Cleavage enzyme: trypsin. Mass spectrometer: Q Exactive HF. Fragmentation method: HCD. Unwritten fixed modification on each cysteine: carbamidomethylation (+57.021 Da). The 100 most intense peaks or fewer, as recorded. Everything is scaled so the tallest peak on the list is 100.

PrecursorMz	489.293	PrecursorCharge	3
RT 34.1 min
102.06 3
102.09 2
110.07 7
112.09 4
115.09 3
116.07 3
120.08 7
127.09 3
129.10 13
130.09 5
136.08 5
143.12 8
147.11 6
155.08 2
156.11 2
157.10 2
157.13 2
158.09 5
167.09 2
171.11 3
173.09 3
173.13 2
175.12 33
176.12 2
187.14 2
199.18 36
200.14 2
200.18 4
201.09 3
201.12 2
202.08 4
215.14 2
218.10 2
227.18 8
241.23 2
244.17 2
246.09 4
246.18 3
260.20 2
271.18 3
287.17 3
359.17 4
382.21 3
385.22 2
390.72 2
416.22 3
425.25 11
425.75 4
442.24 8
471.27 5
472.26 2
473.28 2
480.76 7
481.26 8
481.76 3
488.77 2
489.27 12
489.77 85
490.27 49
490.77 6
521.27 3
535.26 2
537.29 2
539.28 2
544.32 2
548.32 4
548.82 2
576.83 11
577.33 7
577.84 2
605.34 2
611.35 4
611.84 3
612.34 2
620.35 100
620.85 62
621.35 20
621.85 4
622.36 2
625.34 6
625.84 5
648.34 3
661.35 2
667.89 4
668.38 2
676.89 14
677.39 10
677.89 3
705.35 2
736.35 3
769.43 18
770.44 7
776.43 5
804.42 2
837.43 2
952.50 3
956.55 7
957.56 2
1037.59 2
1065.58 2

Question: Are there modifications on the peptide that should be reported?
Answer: No, none to report.

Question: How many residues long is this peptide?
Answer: 14 residues.

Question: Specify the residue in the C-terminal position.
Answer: Arginine, R.

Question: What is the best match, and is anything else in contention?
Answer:
1. LLSGGLRPQAGQLR	secure, 99%

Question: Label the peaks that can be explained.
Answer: 112.09 immonium R-NH3, 143.12 internal-GL-CO, 158.09 y1-NH3, 171.11 internal-GL, 173.13 internal-LS-CO, 175.12 y1, 176.12 y1 M+1, 199.18 a2, 200.18 a2 M+1, 201.12 internal-LS, 202.08 internal-SGG, 227.18 b2, 271.18 y2-NH3, 385.22 y7++, 544.32 y5, 548.32 y10++, 548.82 y10++ M+1, 576.83 y11++, 577.33 y11++ M+1, 577.84 y11++ M+2, 611.35 y12-H2O++, 611.84 y12-NH3++, 612.34 y12-NH3++ M+1, 620.35 y12++, 620.85 y12++ M+1, 621.35 y12++ M+2, 621.85 y12++ M+3, 667.89 y13-H2O++, 668.38 y13-H2O++ M+1, 676.89 y13++, 677.39 y13++ M+1, 677.89 y13++ M+2, 769.43 y7, 770.44 y7 M+1

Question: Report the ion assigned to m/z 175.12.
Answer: The ion y1 accounts for m/z 175.12: the last residue (R), charge 1+.

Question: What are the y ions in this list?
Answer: y1, y5, y7, y10, y11, y12 and y13.